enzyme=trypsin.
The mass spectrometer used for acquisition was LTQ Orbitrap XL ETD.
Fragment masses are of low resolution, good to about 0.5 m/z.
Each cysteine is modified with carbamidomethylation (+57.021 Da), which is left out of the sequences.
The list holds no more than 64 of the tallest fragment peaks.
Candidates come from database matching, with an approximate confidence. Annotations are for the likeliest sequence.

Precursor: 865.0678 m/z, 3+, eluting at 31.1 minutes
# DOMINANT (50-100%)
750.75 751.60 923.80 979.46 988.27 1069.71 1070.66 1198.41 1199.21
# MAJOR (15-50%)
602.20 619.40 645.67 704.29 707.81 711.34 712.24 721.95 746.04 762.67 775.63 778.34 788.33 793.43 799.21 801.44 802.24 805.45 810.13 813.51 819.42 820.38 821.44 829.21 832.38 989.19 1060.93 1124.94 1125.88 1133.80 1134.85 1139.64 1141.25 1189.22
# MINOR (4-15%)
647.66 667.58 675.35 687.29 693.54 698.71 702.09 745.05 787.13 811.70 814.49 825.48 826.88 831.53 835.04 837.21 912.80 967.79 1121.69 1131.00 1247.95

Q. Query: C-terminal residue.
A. Valine [V].

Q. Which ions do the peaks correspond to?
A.
602.20 y_11^2+ or b_5-NH3
619.40 b_5
750.75 y_14^2+
801.44 y_15^2+
923.80 y_17^2+
988.27 y_18^2+
1069.71 y_19^2+
1133.80 y_20^2+
1139.64 b_20^2+
1198.41 y_21^2+

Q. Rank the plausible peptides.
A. VVEQYEDETPNSGNKNESKEPTV
Certainty: 0.99

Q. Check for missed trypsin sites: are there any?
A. 2; cleavage was missed after K15 and K19.